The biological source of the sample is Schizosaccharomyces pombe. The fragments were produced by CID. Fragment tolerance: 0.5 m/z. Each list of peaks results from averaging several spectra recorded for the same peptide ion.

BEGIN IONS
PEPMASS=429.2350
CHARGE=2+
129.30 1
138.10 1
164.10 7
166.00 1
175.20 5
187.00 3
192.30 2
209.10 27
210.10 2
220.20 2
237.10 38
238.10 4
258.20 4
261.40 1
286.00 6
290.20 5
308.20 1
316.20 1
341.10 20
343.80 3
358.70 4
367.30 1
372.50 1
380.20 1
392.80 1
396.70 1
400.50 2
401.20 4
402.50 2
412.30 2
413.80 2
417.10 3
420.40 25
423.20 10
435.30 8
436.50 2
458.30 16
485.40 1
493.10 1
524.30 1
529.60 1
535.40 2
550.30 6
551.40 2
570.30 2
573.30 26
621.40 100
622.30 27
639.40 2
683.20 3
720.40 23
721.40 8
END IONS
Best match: HVADFIR - 0.99
Modifications: none
Explained intensity: 67%
Bond coverage: 5 of 6
Protein's organism: Schizosaccharomyces pombe
Stretches of unproven order: F5-I6
Peak annotations: 621.40 is y5, 237.10 is b2, 209.10 is a2, 622.30 is y5 isotope, 420.40 is precursor-H2O++, 720.40 is y6, 423.20 is b4, 721.40 is y6 isotope, 435.30 is y3, 550.30 is y4, 290.20 is b3-H2O, 175.20 is y1, 551.40 is y4 isotope